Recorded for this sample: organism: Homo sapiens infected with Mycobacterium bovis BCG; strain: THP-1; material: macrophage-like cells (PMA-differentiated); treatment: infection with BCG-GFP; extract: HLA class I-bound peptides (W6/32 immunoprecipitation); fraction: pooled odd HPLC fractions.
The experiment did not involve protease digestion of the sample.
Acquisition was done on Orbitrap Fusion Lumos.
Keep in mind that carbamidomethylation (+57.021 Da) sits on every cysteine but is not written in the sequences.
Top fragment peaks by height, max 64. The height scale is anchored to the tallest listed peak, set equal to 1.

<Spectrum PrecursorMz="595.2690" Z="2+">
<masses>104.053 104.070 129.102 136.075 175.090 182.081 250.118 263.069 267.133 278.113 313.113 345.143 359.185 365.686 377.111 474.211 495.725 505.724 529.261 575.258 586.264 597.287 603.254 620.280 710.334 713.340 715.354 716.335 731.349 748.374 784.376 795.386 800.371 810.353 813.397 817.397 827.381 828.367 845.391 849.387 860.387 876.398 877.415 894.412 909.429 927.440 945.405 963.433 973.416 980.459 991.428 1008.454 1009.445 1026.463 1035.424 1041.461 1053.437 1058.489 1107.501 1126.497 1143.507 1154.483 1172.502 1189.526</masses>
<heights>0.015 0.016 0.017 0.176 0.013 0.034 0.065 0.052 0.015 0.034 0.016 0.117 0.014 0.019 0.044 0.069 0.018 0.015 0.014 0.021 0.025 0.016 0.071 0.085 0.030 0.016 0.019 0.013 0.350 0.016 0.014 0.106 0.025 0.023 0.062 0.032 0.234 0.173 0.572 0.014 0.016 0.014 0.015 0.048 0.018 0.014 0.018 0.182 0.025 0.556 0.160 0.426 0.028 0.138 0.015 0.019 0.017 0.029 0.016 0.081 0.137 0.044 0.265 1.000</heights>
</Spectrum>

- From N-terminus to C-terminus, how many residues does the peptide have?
  The peptide has 9 residues.

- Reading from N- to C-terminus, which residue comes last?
  Y, tyrosine.

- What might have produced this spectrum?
  MARDEKNYY (0.99)

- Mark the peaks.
  182.081: y1
345.143: y2
1058.489: y8
359.185: b3
474.211: b4
603.254: b5
731.349: b6
845.391: b7
1008.454: b8
1041.461: y8-NH3
713.340: b6-H2O
827.381: b7-H2O
828.367: b7-NH3
991.428: b8-NH3
495.725: b8-H2O++
175.090: a2
575.258: a5
817.397: a7
980.459: a8
586.264: p-H2O++
1189.526: p
250.118: int NY-CO
278.113: int NY
104.053: imm M
136.075: imm Y

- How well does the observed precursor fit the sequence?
  Theoretical m/z 595.2690; mass error +0.1 ppm.

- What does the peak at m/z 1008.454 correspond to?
  It is b8 at m/z 1008.454: the first 8 residues (MARDEKNY), charge 1+.

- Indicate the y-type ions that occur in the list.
  y1, y2 and y8.